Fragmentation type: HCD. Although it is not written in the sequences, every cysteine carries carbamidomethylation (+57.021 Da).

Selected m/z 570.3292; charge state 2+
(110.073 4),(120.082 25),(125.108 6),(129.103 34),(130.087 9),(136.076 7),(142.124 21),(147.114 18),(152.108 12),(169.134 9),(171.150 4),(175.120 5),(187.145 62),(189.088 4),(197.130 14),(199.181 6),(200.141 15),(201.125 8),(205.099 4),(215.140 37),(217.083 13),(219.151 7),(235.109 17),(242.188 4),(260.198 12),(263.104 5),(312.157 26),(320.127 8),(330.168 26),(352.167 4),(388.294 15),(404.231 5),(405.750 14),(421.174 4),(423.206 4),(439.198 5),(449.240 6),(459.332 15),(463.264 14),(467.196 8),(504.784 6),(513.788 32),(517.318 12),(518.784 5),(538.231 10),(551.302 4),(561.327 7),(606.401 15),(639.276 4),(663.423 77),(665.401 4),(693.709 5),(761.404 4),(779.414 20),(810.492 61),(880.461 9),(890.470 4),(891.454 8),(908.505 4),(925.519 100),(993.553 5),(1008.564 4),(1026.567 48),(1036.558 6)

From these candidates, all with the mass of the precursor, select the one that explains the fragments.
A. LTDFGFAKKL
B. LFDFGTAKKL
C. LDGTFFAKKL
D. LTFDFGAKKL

LTDFGFAKKL (A). Per candidate, the matched b and y ions number 16 for A, 8 for B, 9 for C and 12 for D.

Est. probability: 99%
Matched peaks:
260.20: y_2
388.29: y_3
459.33: y_4
606.40: y_5
663.42: y_6
810.49: y_7
405.75: y_7^2
925.52: y_8
463.26: y_8^2
1026.57: y_9
513.79: y_9^2
215.14: b_2
330.17: b_3
880.46: b_8
1008.56: b_9
504.78: b_9^2
242.19: y_2-H2O
197.13: b_2-H2O
312.16: b_3-H2O
187.15: a_2
561.33: precursor-H2O^2
189.09: internal TD-CO
200.14: internal AK
205.10: internal FG
217.08: internal TD
235.11: internal DF-CO
263.10: internal DF
320.13: internal DFG
352.17: internal FGF
404.23: internal GFAK
421.17: internal TDFG
423.21: internal FGFA
467.20: internal DFGF
120.08: immonium F